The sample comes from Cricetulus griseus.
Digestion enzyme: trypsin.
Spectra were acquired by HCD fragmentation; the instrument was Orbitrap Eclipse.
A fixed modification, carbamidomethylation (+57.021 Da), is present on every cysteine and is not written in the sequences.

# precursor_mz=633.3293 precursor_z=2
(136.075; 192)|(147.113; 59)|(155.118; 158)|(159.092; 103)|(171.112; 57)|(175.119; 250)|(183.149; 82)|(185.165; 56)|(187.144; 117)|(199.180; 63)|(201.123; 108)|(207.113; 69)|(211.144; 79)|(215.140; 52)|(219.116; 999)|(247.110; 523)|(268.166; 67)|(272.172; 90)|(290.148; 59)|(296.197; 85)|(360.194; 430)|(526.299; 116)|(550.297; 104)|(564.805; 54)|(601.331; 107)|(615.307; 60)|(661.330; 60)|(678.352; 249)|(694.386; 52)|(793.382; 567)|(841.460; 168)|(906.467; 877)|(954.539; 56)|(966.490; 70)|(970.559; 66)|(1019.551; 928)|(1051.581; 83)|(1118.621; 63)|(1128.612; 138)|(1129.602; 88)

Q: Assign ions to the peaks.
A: {"y1+": 175.119, "y2+": 290.148, "y4+": 550.297, "y5+": 678.352, "y6+": 793.382, "y7+": 906.467, "y8+": 1019.551, "y9+": 1118.621, "b2+": 247.110, "b3+": 360.194, "y5-NH3+": 661.330, "b3-CH4SO+": 296.197, "a2+": 219.116, "precursor-CH4SO++": 601.331}

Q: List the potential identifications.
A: M[Oxidation]VIIDQFIDR, probability 99%

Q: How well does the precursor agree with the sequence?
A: Error in ppm: -3.6 (calculated m/z 633.3316).